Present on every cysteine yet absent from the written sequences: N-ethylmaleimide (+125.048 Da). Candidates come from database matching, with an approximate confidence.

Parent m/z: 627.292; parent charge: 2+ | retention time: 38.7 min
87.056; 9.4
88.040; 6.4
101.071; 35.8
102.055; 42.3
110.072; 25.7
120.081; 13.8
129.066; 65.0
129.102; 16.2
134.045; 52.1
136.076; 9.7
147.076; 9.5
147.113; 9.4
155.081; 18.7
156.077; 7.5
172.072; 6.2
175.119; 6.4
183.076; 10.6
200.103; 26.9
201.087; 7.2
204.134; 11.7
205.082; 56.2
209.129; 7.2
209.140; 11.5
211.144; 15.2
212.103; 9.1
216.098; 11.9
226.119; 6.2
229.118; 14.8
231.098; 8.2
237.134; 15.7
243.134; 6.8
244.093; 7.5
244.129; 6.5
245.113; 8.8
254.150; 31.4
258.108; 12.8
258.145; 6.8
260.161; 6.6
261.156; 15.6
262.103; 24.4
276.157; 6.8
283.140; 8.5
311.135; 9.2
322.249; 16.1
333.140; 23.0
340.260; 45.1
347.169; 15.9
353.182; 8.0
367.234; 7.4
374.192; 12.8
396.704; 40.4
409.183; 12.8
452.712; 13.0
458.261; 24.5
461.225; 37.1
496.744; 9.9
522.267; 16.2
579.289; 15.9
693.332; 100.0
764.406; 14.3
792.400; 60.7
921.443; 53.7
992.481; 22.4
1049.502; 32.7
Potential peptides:
  HVGDLGNVEAGAD (0.99)
Calculated monoisotopic mass: 1252.5684 Da
Matched intensity: 70%
Cleavages seen: 10 of 12
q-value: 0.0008
Observed mass: 1252.569 Da
Specificity: one end was not made by the enzyme
Order taken from the database: H1-V2, G3-D4
Ion assignments: {"b7": 693.33, "int(AG)": 129.07, "b8": 792.40, "y2": 205.08, "b9": 921.44, "y1": 134.05, "Imm-E": 102.06, "b8(2+)": 396.70, "b9(2+)": 461.23, "int(AG-CO)": 101.07, "b11": 1049.50, "int(AGA)": 200.10, "Imm-H": 110.07, "y3": 262.10, "y4": 333.14, "b10": 992.48, "b5": 522.27, "b6": 579.29, "b7(2+)": 347.17, "b2": 237.13, "int(DL)": 229.12, "a8": 764.41, "b9-NH3(2+)": 452.71, "b4": 409.18, "int(EAG)": 258.11, "a2": 209.14, "int(EA-H2O)": 183.08, "b10(2+)": 496.74, "Imm-N": 87.06, "y3-H2O": 244.09, "int(EA)": 201.09, "Imm-D": 88.04, "int(GN)": 172.07}

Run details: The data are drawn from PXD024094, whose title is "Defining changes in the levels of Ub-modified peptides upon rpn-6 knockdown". Organism(s): Caenorhabditis elegans. Sample details: material: whole worms; genotype: wild type; time: day 5 of adulthood; extract: diGly (K-ε-GG) peptide enrichment; treatment: vector RNAi (control). Digested with trypsin. Tandem mass spectra were obtained on Q Exactive HF by means of HCD fragmentation.